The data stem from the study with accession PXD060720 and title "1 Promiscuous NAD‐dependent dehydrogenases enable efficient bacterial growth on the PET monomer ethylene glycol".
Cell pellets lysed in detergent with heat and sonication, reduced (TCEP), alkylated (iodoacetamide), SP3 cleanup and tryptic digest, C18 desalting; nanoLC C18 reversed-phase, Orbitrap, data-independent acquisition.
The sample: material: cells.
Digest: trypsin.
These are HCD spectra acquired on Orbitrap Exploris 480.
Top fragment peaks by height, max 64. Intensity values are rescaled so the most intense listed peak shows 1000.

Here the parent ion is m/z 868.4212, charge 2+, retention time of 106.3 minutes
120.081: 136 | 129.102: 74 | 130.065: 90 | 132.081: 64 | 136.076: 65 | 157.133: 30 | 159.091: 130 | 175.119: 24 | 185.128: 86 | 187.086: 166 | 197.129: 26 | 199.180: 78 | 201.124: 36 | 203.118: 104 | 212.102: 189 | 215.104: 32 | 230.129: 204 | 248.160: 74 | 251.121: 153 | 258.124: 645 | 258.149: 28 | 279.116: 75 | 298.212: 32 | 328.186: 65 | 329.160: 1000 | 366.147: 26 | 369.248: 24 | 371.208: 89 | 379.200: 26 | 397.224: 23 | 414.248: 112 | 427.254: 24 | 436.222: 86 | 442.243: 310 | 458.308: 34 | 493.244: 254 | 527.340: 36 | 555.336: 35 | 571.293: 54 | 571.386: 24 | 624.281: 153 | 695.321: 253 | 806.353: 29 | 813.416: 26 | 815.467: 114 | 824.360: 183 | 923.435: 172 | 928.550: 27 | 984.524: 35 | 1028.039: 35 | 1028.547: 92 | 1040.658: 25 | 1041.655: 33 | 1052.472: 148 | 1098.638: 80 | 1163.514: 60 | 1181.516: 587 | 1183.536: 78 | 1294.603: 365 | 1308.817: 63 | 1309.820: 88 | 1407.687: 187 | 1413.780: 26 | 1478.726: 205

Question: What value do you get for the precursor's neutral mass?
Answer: The value is 1734.828 Da, the product of (m/z − 1.00728) and 2.

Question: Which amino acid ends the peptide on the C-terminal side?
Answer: Lysine [K].

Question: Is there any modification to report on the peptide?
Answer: No, nothing to report.

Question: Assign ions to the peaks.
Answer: y1-H2O 129.102 | int AL-CO 157.133 | immonium W 159.091 | int AL 185.128 | a2 230.129 | y2 248.160 | b2 258.124 | int ALI 298.212 | b3 329.160 | int WAL 371.208 | y3 379.200 | a4 414.248 | int ALIE 427.254 | y4 436.222 | b4 442.243 | y5 493.244 | b5 555.336 | y6 624.281 | y7 695.321 | y8-H2O 806.353 | b7 813.416 | y8 824.360 | y9 923.435 | y10 1052.472 | y11-H2O 1163.514 | y11 1181.516 | y12 1294.603 | y13 1407.687 | y14 1478.726

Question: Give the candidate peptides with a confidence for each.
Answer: AWALIEEVEAMGGMTK
ID confidence: 99%
Could also be: none found

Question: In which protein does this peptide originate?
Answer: Methylmalonyl-CoA mutase (Pden_3681, A1B8A4), residues 412 to 427.